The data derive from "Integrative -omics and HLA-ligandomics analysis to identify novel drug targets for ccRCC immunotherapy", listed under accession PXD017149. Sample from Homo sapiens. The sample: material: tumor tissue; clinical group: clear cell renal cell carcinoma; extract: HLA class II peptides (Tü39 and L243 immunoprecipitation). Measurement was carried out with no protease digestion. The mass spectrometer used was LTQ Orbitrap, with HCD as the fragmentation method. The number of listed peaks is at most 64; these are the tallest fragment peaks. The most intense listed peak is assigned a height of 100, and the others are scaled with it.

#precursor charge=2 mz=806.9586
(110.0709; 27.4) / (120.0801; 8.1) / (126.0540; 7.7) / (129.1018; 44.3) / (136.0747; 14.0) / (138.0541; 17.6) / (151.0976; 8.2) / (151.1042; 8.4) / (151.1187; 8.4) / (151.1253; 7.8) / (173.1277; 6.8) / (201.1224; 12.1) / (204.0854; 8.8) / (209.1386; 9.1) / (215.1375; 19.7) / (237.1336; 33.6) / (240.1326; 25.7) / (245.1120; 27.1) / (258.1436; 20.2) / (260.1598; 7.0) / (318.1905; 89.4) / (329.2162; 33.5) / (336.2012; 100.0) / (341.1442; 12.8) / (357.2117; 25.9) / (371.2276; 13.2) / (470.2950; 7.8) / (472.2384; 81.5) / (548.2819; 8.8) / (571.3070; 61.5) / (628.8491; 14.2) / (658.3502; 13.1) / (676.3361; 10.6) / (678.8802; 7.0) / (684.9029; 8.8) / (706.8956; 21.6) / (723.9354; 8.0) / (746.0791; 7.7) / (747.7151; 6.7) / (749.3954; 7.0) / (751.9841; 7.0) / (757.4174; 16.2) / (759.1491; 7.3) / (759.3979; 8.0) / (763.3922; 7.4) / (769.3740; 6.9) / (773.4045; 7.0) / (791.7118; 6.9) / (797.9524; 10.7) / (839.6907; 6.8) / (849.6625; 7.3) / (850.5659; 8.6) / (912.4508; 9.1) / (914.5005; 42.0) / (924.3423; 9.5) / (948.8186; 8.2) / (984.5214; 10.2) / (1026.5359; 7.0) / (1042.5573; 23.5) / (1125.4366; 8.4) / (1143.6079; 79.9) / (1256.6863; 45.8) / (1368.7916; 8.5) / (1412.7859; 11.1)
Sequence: VTGVITQGAKRIGSPE (99%)
Formula: C69H121N21O23; Precursor error: +5.1 ppm; Share of listed intensity explained: 38%; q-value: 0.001; Protein match: EGF-like repeat and discoidin I-like domain-containing protein 3 (EDIL3, O43854); Position in protein: 226-241; Neutral mass: 1611.903 Da
Peak identities: a2 at 173.1277, b2 at 201.1224, b3-H2O at 240.1326, y2 at 245.1120, b3 at 258.1436, a4 at 329.2162, b4 at 357.2117, int. TGVI at 371.2276, b5 at 470.2950, y12 2+ at 628.8491, y6 at 658.3502, b14 2+ at 684.9029, y14 2+ at 706.8956, y15 2+ at 757.4174, p-H2O 2+ at 797.9524, y9 at 914.5005, y10 at 1042.5573, y11 at 1143.6079, y12 at 1256.6863, b14 at 1368.7916, y14 at 1412.7859